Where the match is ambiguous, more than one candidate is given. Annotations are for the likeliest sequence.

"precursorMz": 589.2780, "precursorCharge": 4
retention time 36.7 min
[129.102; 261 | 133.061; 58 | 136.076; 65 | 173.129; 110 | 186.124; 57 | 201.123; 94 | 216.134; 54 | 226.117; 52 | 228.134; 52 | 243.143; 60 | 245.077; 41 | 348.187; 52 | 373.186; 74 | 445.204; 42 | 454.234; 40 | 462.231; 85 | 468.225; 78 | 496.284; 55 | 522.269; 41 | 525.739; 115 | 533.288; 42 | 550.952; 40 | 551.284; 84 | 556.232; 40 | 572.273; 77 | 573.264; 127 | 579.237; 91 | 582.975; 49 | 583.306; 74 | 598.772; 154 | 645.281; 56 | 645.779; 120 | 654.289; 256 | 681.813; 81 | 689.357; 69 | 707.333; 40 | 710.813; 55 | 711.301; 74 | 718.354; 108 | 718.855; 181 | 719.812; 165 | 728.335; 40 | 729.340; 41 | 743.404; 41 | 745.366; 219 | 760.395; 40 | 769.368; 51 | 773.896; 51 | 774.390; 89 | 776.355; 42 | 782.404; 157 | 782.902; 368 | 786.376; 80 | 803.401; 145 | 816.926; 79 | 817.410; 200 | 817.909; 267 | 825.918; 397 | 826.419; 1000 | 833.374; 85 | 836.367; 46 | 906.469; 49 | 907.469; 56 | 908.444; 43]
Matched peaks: 348.187 y3 | 462.231 y4 | 689.357 y6 | 803.401 y7 | 579.237 b5 | 707.333 b6 | 468.225 b8 2+ | 525.739 b9 2+ | 654.289 b11 2+ | 719.812 b12 2+ | 776.355 b13 2+ | 833.374 b14 2+ | 445.204 y4-NH3 | 573.264 y5-NH3 | 786.376 y7-NH3 | 645.281 b11-H2O 2+ | 645.779 b11-NH3 2+ | 711.301 b12-NH3 2+
Top hit: GRM[+15.9949]SMKEVDEQMLNVQNKNS
ID confidence: weak
Competing matches: GRMSM[+15.9949]KEVDEQMLNVQNKNS - weak
These differ only in where the modification sits.
Observed mass: 2353.083 Da

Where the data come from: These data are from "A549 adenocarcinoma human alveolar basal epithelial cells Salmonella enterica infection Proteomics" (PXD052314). Species in the dataset: Escherichia coli and Homo sapiens. Sample details: strain: A549; material: cells. Digestion: none; peptides measured without protease treatment. Acquired on Orbitrap Exploris 480 with HCD.